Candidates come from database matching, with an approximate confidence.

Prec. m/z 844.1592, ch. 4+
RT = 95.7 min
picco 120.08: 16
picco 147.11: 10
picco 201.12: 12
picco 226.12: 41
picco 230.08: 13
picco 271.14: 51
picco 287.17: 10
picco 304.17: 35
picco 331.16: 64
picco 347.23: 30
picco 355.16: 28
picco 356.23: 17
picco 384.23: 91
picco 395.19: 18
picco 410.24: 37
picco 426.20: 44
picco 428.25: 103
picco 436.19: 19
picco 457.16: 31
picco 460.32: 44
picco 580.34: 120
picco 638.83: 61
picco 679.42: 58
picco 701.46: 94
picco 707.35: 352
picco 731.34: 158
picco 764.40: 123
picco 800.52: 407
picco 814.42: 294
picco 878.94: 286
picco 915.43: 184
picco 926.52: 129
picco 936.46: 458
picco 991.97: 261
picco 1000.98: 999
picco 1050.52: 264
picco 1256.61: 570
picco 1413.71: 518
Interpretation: FSLLGHASISC(cam)TVEN(deam)ETIGVWRPSPPTC(cam)EK [probable, 90%]
Modifications: carbamidomethylation on C11, deamidation on N15 and carbamidomethylation on C28 | Elemental formula: C147H229N39O48S2 | Explained intensity: 75% | Backbone bonds with an ion: 11 of 29 | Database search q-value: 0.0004 | Source protein: C4b-binding protein alpha chain (C4BPA, P04003) | Organism: Homo sapiens
Peak annotations: 147.11 is y1, 436.19 is y3, 731.34 is y6, 915.43 is y8, 1413.71 is y12, 707.35 is y12^2, 814.42 is y14^2, 878.94 is y15^2, 936.46 is y16^2, 1000.98 is y17^2, 1050.52 is y18^2, 926.52 is b9, 991.97 is y17-H2O^2, 1256.61 is b12-H2O, 201.12 is SL internal, 120.08 is imm F

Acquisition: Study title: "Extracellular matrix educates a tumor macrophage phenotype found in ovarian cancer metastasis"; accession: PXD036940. The sample was prepared from Homo sapiens. The sample: clinical group: ovarian cancer metastasis; extract: ECM enrichment, urea solubilization, trypsin digest. Protein digestion was performed with trypsin. The instrument in this experiment was Q Exactive.